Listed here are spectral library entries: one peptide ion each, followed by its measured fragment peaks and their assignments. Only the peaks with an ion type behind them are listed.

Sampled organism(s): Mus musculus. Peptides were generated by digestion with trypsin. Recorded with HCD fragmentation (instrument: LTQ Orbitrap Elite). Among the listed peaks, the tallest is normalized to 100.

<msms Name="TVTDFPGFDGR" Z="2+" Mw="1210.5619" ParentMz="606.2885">
<Mz>120.081 173.129 201.123 217.082 232.140 302.170 316.150 324.658 347.168 364.151 398.194 399.187 417.196 447.189 506.226 536.269 546.255 551.256 564.267 597.286 648.309 795.378 910.402 1011.447</Mz>
<rel_int>9 100 46 7 13 4 3 4 4 10 11 6 6 5 3 4 10 8 5 12 97 21 13 63</rel_int>
<annotation>"F immonium" "a2" "b2" "TD internal" "y2" "b3" "VTD internal" "y6^2" "y3" "TDF internal" "y7^2" "b4-18" "b4" "y8-17^2" "y9^2" "a5" "b5-18" "y5" "b5" "p-18^2" "y6" "y7" "y8" "y9"</annotation>
</msms>
Assignment confidence: very strong

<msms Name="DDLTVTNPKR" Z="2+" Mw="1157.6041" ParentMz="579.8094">
<Mz>231.061 344.146 400.263 408.240 427.182 445.191 464.783 514.306 522.298 526.249 570.802 571.305 615.357 714.429 815.469</Mz>
<rel_int>29 27 24 43 40 34 67 25 28 35 33 44 100 80 82</rel_int>
<annotation>"b2" "b3" "y3" "y7^2" "b4-18" "b4" "y8^2" "y4" "y9^2" "b5-18" "p-18^2" "p-17^2" "y5" "y6" "y7"</annotation>
</msms>
Assignment confidence: very strong